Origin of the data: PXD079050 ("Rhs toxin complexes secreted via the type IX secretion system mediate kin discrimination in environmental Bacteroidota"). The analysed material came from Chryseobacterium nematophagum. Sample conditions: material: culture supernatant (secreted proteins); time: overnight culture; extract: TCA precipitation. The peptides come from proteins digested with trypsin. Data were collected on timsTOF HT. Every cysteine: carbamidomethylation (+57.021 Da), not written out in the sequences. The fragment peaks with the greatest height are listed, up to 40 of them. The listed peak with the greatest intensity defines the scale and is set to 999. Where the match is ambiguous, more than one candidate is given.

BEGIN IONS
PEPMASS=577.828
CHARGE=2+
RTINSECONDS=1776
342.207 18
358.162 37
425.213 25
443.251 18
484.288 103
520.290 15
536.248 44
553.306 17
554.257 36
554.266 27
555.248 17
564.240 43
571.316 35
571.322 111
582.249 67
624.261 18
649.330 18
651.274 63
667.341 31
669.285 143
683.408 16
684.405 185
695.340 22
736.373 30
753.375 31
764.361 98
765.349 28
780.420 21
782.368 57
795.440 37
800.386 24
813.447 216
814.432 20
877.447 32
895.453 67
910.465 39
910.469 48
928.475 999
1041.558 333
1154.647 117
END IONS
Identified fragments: 484.288 y4 | 571.322 y5 | 684.405 y6 | 813.447 y7 | 928.475 y8 | 1041.558 y9 | 342.207 b3 | 895.453 b8 | 553.306 y5-H2O | 795.440 y7-H2O | 910.465 y8-H2O | 877.447 b8-H2O | 1154.647 prec | 358.162 int(IDE) | 425.213 int(LSHS)
Sequence: IIDELSHSIK
Match confidence: very high, 99%
PTMs: none
Chemical formula: C51H87N13O17
Calculated mass: 1153.6343 Da
Matched intensity: 71%
Backbone bonds with an ion: 7 of 9
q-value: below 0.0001
Protein: LysR family transcriptional regulator (D1631_04525, A0A3M7TE36)
Observed mass: 1153.641 Da
Order not fixed by the main ion series: H7-S8, I9-K10